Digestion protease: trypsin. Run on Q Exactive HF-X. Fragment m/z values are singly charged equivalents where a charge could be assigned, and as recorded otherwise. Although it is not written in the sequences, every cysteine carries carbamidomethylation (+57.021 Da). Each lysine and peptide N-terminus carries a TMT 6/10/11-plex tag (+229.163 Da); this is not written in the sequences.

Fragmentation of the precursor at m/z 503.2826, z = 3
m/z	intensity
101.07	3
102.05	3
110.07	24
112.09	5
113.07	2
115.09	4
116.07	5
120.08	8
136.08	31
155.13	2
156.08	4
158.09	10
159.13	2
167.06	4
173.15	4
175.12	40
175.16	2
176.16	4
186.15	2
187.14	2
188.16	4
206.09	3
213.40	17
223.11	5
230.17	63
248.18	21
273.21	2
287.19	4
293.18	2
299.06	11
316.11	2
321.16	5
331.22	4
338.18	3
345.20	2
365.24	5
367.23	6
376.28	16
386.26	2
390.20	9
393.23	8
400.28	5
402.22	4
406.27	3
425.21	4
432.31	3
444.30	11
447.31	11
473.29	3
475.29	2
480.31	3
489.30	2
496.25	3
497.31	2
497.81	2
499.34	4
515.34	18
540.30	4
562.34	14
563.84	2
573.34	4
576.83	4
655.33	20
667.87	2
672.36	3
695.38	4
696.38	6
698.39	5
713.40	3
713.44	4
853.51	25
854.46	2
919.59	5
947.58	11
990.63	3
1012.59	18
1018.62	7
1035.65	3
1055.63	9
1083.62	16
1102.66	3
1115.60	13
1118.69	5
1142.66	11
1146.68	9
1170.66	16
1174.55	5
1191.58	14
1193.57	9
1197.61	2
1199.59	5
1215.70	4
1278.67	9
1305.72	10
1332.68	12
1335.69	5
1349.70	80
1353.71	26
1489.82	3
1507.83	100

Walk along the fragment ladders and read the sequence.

With m/z 503.2826 and charge 3+, the precursor has a neutral mass of 1506.826 Da.

y ladder, read from the C-terminal end, beginning with water plus a proton (19.018):
y1 175.12: +156.10 = R
y2 338.18: +163.06 = Y
y3 425.21: +87.03 = S
y4 496.25: +71.04 = A
y5 853.51: +357.26 = K(+229.16)
y7 1115.60: +262.09 = maybe D + F, or M + M; order not shown
Remaining mass between the last y ion and MH+: 392.23 = Y with the terminal +229.16

b ladder, read from the N-terminal end, beginning with a proton (1.007):
b1 393.23: +392.22 = Y with the terminal +229.16
b2 540.30: +147.07 = F
b3 655.33: +115.03 = D
b4 1012.59: +357.26 = K(+229.16)
b5 1083.62: +71.03 = A
b6 1170.66: +87.04 = S
Spacing between the final b ion and MH+ minus water: 319.16 = maybe R + Y; order not shown

The matched peptide is YFDKASYR, calculated mass 1506.824 Da.

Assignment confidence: almost certain
Fragment annotation:
ion	m/z
parent	1507.83
intact tag	230.17
y1	175.12
imm(Y)	136.08
y5	853.51
b3	655.33
b4	1012.59
b6	1170.66
b5	1083.62
y7	1115.60
a6	1142.66
y1-NH3	158.09
a5	1055.63
b1	393.23
imm(F)	120.08
a1	365.24
y2-NH3	321.16
imm(R-NH3)	112.09
b2	540.30
b6-H2O^2+	576.83
y3	425.21
y4	496.25
y2	338.18